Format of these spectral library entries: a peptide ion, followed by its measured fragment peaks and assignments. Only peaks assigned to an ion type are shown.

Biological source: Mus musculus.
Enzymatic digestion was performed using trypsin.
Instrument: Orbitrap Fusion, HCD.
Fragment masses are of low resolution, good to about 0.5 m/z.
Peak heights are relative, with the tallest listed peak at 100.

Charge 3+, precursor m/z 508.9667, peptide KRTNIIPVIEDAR
> Mz 157.13; i 16.5; ann y_1-H2O+
> Mz 175.10; i 12.4; ann y_1+
> Mz 246.15; i 35.8; ann y_2+
> Mz 307.33; i 20.5; ann b_5++
> Mz 363.81; i 13.6; ann b_6++
> Mz 400.45; i 27.2; ann y_7++
> Mz 490.34; i 9.9; ann y_4+
> Mz 500.39; i 9.3; ann b_4+
> Mz 585.42; i 14.7; ann a_5+ or y_5-H2O+
> Mz 603.38; i 26.1; ann y_5+
> Mz 613.43; i 45.2; ann b_5+
> Mz 614.47; i 24.2; ann b_5+ isotope
> Mz 702.44; i 13.5; ann y_6+
> Mz 726.50; i 24.3; ann b_6+
> Mz 727.52; i 14.1; ann b_6+ isotope
> Mz 799.44; i 100.0; ann y_7+
> Mz 800.42; i 60.9; ann y_7+ isotope
> Mz 922.64; i 3.3; ann b_8+
> Mz 923.69; i 2.5; ann b_8+ isotope
Chance of being right: 0.85
Competing matches: KRTNIIPVLEDAR (0.15)

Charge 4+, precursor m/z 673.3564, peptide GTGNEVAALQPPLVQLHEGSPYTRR
> Mz 159.02; i 2.6; ann b_2+
> Mz 175.08; i 4.3; ann y_1+
> Mz 330.04; i 2.9; ann b_4+
> Mz 418.94; i 2.5; ann y_7++
> Mz 442.21; i 3.0; ann b_5-NH3+
> Mz 459.18; i 2.5; ann b_5+
> Mz 483.21; i 3.1; ann y_8++
> Mz 541.27; i 3.0; ann b_6-NH3+
> Mz 551.94; i 9.5; ann y_9++ or y_14+++
> Mz 558.24; i 3.0; ann b_6+
> Mz 584.30; i 60.6; ann y_15+++
> Mz 621.01; i 10.7; ann y_16-H2O+++ or y_16-NH3+++
> Mz 700.39; i 5.0; ann b_8+
> Mz 722.03; i 6.6; ann y_12++
> Mz 778.57; i 4.6; ann y_13++
> Mz 827.21; i 31.2; ann y_14++
> Mz 875.72; i 100.0; ann y_15++
> Mz 939.70; i 6.6; ann y_16++
> Mz 1031.76; i 2.9; ann y_18++
> Mz 1067.21; i 3.3; ann y_19++
> Mz 1248.61; i 1.1; ann b_13+
Chance of being right: 0.99

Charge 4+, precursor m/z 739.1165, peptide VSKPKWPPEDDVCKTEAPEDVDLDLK
> Mz 129.12; i 100.0; ann y_1-H2O+
> Mz 147.10; i 13.2; ann y_1+
> Mz 159.08; i 17.4; ann immonium W
> Mz 187.15; i 18.2; ann b_2+
> Mz 260.20; i 35.1; ann y_2+
> Mz 363.97; i 19.4; ann b_6++
> Mz 412.30; i 35.4; ann b_4+
> Mz 413.27; i 11.9; ann b_4+ isotope
> Mz 488.32; i 11.1; ann y_4+
> Mz 522.44; i 61.0; ann y_9++ or b_5-H2O+
> Mz 540.28; i 8.3; ann b_5+
> Mz 603.33; i 15.8; ann y_5+
> Mz 702.36; i 16.6; ann y_6+
> Mz 726.48; i 18.7; ann b_6+
> Mz 743.59; i 43.7; ann y_20+++
> Mz 817.46; i 17.3; ann y_7+
> Mz 880.78; i 64.2; ann y_23+++
> Mz 946.48; i 18.3; ann y_8+
> Mz 953.10; i 25.2; ann y_17++
> Mz 956.20; i 35.2; ann b_17++
> Mz 1017.63; i 14.8; ann y_18++
> Mz 1043.54; i 52.6; ann y_9+
> Mz 1044.57; i 30.8; ann y_9+ isotope
> Mz 1066.18; i 39.9; ann y_19++
> Mz 1114.69; i 75.0; ann y_10+ or y_20++
> Mz 1126.67; i 10.2; ann b_20++
> Mz 1207.72; i 13.5; ann y_21++
> Mz 1243.65; i 9.5; ann y_11+
Chance of being right: 0.99

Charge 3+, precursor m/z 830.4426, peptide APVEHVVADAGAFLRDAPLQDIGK
> Mz 129.11; i 36.8; ann y_1-H2O+
> Mz 147.03; i 15.0; ann y_1+
> Mz 169.01; i 21.2; ann b_2+
> Mz 204.13; i 32.6; ann y_2+
> Mz 317.24; i 27.7; ann y_3+
> Mz 369.14; i 7.0; ann a_4+
> Mz 397.18; i 16.9; ann b_4+
> Mz 534.33; i 24.1; ann b_5+
> Mz 633.33; i 31.2; ann b_6+
> Mz 634.26; i 10.0; ann b_6+ isotope
> Mz 698.61; i 34.8; ann y_20+++
> Mz 741.56; i 21.8; ann y_21+++
> Mz 774.46; i 58.9; ann y_22+++
> Mz 777.64; i 19.6; ann y_15-H2O++
> Mz 786.63; i 33.5; ann y_15++
> Mz 806.81; i 39.5; ann y_23+++
> Mz 825.11; i 45.3; ann b_16++
> Mz 879.76; i 36.6; ann y_17++
> Mz 929.20; i 100.0; ann y_18++
> Mz 956.53; i 23.4; ann y_9+
> Mz 978.75; i 53.2; ann y_19++
> Mz 1047.27; i 48.0; ann y_20++
> Mz 1087.25; i 55.4; ann b_21++
> Mz 1111.75; i 32.6; ann y_21++
> Mz 1143.79; i 23.8; ann b_22++
> Mz 1172.59; i 25.7; ann b_23++
Chance of being right: 0.99